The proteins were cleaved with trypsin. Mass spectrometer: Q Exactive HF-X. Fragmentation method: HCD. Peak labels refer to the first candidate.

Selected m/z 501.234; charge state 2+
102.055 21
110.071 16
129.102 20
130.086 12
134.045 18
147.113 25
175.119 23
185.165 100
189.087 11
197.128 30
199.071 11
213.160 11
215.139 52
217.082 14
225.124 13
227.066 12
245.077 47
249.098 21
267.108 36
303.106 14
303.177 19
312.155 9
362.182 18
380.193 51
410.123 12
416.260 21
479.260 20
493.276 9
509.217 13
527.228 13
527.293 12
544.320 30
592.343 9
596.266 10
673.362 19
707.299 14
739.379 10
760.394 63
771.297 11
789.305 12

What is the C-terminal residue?
D (aspartate).

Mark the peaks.
y1 = 134.045, y3 = 410.123, y6 = 789.305, b2 = 213.160, b4 = 479.260, b5 = 592.343, b6 = 739.379, y2-H2O = 245.077, y5-CH4SO = 596.266, y6-H2O = 771.297, a2 = 185.165, internal IEH-H2O = 362.182, internal IEH = 380.193, internal IEHI = 493.276, internal EHIM[Oxidation] = 527.228, immonium E = 102.055, immonium H = 110.071

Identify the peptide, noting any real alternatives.
VIEHIM[Oxidation]ED
Estimated probability: 99%